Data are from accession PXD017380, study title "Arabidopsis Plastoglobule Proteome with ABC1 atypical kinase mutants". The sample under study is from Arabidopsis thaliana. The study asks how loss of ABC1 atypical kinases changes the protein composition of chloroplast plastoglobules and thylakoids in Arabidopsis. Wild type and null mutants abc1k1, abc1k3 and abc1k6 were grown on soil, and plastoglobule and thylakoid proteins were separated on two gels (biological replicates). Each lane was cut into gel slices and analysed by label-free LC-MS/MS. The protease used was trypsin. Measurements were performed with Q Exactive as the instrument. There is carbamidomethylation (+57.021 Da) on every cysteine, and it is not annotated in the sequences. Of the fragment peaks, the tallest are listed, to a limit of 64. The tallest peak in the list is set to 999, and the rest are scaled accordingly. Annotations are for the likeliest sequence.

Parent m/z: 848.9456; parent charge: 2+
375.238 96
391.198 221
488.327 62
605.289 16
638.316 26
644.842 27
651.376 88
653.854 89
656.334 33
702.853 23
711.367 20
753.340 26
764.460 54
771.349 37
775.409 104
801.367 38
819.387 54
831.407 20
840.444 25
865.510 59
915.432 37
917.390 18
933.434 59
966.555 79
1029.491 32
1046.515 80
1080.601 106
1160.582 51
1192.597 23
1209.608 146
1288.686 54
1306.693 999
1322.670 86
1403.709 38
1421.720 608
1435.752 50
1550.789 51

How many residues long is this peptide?
14 amino acid residues.

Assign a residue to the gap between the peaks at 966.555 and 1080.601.
Peak-to-peak difference 114.046; matches asparagine (N), residue mass 114.043.

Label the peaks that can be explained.
  651.376 y5
  764.460 y6
  865.510 y7
  966.555 y8
  1080.601 y9
  1306.693 y11
  653.854 y11++
  1421.720 y12
  711.367 y12++
  775.409 y13++
  391.198 b3
  933.434 b8
  1046.515 b9
  605.289 b10++
  1322.670 b11
  1435.752 b12
  1550.789 b13
  1192.597 y10-NH3
  1288.686 y11-H2O
  644.842 y11-H2O++
  1403.709 y12-H2O
  702.853 y12-NH3++
  915.432 b8-H2O
  1029.491 b9-NH3
  840.444 prec-NH3++

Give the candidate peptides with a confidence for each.
FKDPENTTLYILDK
Chance of being right: 99%
Alternative assignments: -

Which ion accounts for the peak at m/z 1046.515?
m/z 1046.515, ion b9, the first 9 residues (FKDPENTTL), charge 1+.

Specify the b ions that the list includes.
b3, b8, b9, b10, b11, b12 and b13.

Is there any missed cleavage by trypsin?
The peptide has 1, after K2.

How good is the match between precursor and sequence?
The calculated m/z comes out at 848.9433, for an error of +2.8 ppm.